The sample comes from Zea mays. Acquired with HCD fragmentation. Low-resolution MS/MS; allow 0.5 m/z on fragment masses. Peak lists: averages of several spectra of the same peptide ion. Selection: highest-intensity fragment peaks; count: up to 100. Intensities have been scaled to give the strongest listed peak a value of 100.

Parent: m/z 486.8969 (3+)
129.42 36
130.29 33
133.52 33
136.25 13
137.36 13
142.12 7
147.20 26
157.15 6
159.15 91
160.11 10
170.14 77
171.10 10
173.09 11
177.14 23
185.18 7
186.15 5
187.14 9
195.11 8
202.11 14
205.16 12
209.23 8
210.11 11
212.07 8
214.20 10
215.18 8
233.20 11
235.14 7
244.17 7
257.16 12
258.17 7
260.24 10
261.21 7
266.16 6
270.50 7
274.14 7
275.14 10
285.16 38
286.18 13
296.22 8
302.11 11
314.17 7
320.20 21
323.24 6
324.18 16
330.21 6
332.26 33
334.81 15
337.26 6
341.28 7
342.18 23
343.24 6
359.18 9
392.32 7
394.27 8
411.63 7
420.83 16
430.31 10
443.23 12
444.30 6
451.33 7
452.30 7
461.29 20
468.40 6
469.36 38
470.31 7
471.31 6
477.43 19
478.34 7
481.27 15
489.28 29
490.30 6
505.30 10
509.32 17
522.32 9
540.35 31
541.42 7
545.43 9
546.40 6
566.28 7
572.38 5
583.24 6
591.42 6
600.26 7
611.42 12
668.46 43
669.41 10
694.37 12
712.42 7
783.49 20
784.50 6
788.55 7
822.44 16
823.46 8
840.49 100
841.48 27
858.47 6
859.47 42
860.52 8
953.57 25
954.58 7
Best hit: WDGFLGDGAAHGQK (confidence 0.99)
Molecular formula: C65H91N19O20
Explained intensity: 40%
Cleavages seen: 11 of 13
Residues the ladder does not order: W1-D2, G12-Q13
Peak identities: 147.20: y1, 159.15: W immonium, 275.14: y2 or y9-18^3+, 302.11: b2, 332.26: y3, 334.81: y7^2+, 341.28: b3-18, 359.18: b3, 392.32: y8^2+, 420.83: y9^2+, 469.36: y4, 470.31: y4 isotope, 477.43: y10^2+, 481.27: precursor-18^3+, 522.32: y5-18, 540.35: y5, 541.42: y5 isotope, 591.42: a5, 611.42: y6, 668.46: y7, 669.41: y7 isotope, 783.49: y8, 784.50: y8 isotope, 840.49: y9, 841.48: y9 isotope, 953.57: y10, 954.58: y10 isotope